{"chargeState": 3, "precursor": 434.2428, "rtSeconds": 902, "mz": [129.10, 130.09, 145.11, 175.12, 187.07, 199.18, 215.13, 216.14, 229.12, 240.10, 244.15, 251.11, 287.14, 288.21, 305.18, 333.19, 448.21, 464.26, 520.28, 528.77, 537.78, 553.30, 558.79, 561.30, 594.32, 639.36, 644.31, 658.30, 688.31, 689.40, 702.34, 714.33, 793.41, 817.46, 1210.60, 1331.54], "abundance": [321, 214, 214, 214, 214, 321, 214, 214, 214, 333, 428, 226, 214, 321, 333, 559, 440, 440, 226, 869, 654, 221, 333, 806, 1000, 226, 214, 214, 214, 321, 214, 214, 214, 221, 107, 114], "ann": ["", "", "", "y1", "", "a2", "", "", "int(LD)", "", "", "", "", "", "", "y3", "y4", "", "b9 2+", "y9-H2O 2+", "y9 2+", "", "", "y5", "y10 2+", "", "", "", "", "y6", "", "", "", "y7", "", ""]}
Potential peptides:
  ILEQQKLDASR (confidence 99%)
Elemental formula: C55H97N17O19
Precursor mass error: -6.2 ppm
Share of listed intensity explained: 49%
Backbone bonds with an ion: 9 of 10

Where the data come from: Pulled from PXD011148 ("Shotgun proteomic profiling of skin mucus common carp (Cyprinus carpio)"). Sample organism: Cyprinus carpio. Experimental condition: material: skin mucus; treatment: Ichthyophthirius multifiliis exposure by cohabitation; time: 9 days post-exposure; group: exposed 9 days. Peptides were generated by digestion with trypsin. Instrument | TripleTOF 5600.